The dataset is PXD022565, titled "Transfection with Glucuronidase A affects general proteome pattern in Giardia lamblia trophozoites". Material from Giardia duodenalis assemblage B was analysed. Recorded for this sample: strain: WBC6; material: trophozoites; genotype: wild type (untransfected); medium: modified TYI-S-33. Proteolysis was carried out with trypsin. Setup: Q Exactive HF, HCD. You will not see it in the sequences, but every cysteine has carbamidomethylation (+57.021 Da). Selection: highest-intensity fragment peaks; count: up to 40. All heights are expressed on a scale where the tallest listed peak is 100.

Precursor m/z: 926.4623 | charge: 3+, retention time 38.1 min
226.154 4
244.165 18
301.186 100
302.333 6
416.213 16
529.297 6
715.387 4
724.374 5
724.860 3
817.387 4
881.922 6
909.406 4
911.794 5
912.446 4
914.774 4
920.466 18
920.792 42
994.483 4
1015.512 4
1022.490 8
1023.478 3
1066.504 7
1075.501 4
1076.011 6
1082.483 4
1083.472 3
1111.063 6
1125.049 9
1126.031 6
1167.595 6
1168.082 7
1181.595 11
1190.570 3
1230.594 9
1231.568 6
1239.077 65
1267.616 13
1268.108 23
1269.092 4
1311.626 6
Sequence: RSIFMNCLPATRGEEQTASVIDGPK
Confidence: 0.99
Theoretical neutral mass: 2776.3636 Da
Intensity explained: 83%
Backbone bonds with an ion: 12 of 24
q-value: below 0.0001
Precursor neutral mass: 2776.365 Da
Stretches of unproven order: R1-C7, P9-A10, T11-R12, G13-E14, Q16-A18, P24-K25
Peaks accounted for:
226.154 4 y2-H2O+
244.165 18 y2+
301.186 100 y3+
302.333 6 unknown
416.213 16 y4+
529.297 6 y5+
715.387 4 y7+
724.374 5 b12++
724.860 3 unknown
817.387 4 b14++
881.922 6 b15++
909.406 4 b7+
911.794 5 unknown
912.446 4 unknown
914.774 4 unknown
920.466 18 precursor-H2O+++
920.792 42 precursor-NH3+++
994.483 4 unknown
1015.512 4 unknown
1022.490 8 b8+
1023.478 3 b18-NH3++
1066.504 7 b19-H2O++
1075.501 4 b19++
1076.011 6 b19++ iso1
1082.483 4 unknown
1083.472 3 unknown
1111.063 6 unknown
1125.049 9 b20++
1126.031 6 unknown
1167.595 6 unknown
1168.082 7 unknown
1181.595 11 b21++
1190.570 3 b10+
1230.594 9 b22-NH3++
1231.568 6 unknown
1239.077 65 b22++
1267.616 13 b23++
1268.108 23 b23++ iso1
1269.092 4 unknown
1311.626 6 unknown